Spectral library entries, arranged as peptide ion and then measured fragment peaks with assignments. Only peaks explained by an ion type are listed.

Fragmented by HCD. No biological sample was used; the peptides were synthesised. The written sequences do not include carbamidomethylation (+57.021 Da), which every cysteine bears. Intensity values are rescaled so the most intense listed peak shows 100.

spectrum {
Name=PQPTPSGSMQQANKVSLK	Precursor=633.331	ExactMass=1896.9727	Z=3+
|| MZ || I [%] || label ||
|| 101.071 || 6 || Q immonium ||
|| 129.102 || 35 || y1-H2O ||
|| 130.086 || 10 || y1-NH3 ||
|| 147.113 || 18 || y1 ||
|| 171.113 || 12 || internal PT-CO ||
|| 198.123 || 25 || a2 ||
|| 199.108 || 13 || internal PT ||
|| 226.118 || 61 || b2 ||
|| 347.228 || 14 || y3 ||
|| 446.297 || 7 || y4 ||
|| 645.844 || 6 || y12²⁺ ||
|| 688.432 || 6 || y6 ||
|| 689.359 || 8 || y13²⁺ ||
|| 737.886 || 100 || y14²⁺ ||
|| 759.475 || 11 || y7 ||
|| 788.415 || 16 || y15²⁺ ||
|| 828.419 || 7 || y16-NH3²⁺ ||
|| 836.940 || 29 || y16²⁺ ||
|| 887.530 || 7 || y8 ||
|| 1474.762 || 7 || y14 ||
}
Assignment confidence: almost certain, 99%